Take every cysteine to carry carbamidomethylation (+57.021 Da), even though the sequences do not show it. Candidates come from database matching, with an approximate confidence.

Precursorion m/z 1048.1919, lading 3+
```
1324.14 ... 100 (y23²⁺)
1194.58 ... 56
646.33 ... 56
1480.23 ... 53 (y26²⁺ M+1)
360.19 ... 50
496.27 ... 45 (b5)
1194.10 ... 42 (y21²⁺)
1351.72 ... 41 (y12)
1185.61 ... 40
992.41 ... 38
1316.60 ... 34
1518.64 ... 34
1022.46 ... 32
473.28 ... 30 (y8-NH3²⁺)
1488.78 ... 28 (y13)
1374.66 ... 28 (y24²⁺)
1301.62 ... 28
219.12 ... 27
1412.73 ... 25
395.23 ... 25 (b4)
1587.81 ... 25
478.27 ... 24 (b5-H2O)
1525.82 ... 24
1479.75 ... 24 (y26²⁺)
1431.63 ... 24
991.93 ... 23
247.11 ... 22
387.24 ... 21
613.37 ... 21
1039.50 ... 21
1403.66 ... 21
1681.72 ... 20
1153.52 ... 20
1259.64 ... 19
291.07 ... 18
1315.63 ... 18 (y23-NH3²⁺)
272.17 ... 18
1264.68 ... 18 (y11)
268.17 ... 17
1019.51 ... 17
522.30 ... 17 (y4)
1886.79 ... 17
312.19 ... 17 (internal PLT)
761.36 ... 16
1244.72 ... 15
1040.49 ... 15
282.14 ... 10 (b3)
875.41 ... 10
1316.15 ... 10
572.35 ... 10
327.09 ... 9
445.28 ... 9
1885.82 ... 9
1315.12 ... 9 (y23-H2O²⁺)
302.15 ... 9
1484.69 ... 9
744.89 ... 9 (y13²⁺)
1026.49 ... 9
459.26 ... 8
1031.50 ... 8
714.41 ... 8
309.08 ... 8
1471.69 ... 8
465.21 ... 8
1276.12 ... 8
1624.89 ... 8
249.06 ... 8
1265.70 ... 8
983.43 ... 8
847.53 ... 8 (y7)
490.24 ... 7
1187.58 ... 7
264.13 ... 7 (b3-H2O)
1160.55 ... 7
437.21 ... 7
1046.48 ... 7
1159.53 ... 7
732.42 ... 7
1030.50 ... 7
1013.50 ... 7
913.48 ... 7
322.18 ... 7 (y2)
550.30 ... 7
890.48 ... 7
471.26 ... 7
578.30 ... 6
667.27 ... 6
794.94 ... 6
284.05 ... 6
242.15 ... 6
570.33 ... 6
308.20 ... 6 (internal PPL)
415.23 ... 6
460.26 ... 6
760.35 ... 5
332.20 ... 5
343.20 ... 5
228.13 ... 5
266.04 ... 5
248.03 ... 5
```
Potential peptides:
1. SPPLTPYPSWEANDVHSTSNDVIISIFR (fairly high)
Chemical formula: C142H212N36O45; Calculated mass: 3141.5407 Da; Error: +4.2 ppm; Intensity explained: 33%; Bond coverage: 11 of 27; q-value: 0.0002; Organism: Nasonia vitripennis; Precursor neutral mass: 3141.554 Da
Another precursor seems to contribute: TLQQVINLGEDGITPLEVR, 2+, precursor 1048.07. Ions: b3 343.20, b4 471.26, y5 613.37, y6 714.41, y11 1185.61, y13 1412.73, y14 1525.82, y15 1624.89

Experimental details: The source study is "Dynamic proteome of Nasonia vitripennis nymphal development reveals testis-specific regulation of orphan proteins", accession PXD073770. Source organism: Nasonia vitripennis. The proteins had been digested by trypsin. Recorded on Q Exactive HF.